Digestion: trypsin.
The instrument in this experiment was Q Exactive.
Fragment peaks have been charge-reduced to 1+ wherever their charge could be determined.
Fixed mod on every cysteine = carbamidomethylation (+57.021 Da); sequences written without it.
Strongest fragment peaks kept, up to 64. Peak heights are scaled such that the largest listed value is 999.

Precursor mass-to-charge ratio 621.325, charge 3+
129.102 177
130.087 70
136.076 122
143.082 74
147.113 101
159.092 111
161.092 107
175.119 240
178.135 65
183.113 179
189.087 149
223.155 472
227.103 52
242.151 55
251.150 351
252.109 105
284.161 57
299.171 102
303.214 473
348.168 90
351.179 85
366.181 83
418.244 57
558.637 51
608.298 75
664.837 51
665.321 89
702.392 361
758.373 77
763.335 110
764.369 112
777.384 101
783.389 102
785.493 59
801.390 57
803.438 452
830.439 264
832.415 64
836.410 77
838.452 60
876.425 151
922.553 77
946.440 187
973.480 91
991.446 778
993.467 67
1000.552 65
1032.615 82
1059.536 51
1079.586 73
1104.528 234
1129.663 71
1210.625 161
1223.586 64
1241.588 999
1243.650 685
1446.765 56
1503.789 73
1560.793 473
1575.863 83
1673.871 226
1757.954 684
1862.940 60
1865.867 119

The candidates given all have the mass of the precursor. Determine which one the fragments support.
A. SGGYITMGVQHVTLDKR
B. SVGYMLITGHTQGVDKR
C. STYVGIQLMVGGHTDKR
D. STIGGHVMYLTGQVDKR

The answer is D. Matching the b and y ions to the spectrum gives 3 for A, 6 for B, 5 for C and 15 for D.

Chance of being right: 99%
Ions assigned:
imm. Y: 136.08
a2+: 161.09
y1+: 175.12
b2+: 189.09
int GGH: 252.11
b3-H2O+: 284.16
y2+: 303.21
int GGHV: 351.18
y3+: 418.24
y6+: 702.39
b8+: 783.39
y7+: 803.44
b9+: 946.44
b10+: 1059.54
y9+: 1079.59
y10+: 1210.63
y12+: 1446.77
y13+: 1503.79
y14+: 1560.79
y15+: 1673.87